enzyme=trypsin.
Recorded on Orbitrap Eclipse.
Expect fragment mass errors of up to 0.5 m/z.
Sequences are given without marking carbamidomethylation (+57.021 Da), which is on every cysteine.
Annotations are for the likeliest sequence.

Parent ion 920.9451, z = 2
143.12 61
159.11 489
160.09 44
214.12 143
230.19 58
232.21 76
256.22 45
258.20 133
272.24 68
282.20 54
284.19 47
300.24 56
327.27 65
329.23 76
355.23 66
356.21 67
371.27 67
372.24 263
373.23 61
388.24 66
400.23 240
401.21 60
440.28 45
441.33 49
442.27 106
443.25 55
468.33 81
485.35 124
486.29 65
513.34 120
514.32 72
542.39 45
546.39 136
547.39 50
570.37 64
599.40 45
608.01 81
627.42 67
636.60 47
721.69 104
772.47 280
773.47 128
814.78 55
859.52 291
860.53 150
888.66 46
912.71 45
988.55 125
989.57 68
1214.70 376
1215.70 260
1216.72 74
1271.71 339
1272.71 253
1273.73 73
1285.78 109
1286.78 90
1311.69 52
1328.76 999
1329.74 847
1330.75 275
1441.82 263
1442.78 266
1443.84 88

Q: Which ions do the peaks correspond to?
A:
232.21 → y2
388.24 → y4
546.39 → y6
772.47 → y8
859.52 → y9
988.55 → y10
1214.70 → y12
608.01 → y12^2+
1271.71 → y13
636.60 → y13^2+
1328.76 → y14
1441.82 → y15
721.69 → y15^2+
143.12 → b2
214.12 → b3
400.23 → b4
513.34 → b5
570.37 → b6
627.42 → b7
371.27 → y4-NH3
1311.69 → y14-NH3
372.24 → a4
485.35 → a5
542.39 → a6
599.40 → a7
159.11 → immonium W
401.21 → b4 isotope
547.39 → y6 isotope
773.47 → y8 isotope
860.53 → y9 isotope
989.57 → y10 isotope
1215.70 → y12 isotope
1272.71 → y13 isotope
1329.74 → y14 isotope
1442.78 → y15 isotope

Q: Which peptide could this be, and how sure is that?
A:
1. AAAWLGGPEESPEGTGVGR | 0.99

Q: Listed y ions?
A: y2, y4, y6, y8, y9, y10, y12, y13, y14 and y15.

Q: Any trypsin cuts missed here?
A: None present.

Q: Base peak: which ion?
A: Assignment for m/z 1328.76: y14, i.e. the last 14 residues (GGPEESPEGTGVGR), charge 1+.

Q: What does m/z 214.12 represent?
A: The peak at m/z 214.12 is the ion b3, which here means the first 3 residues (AAA), charge 1+.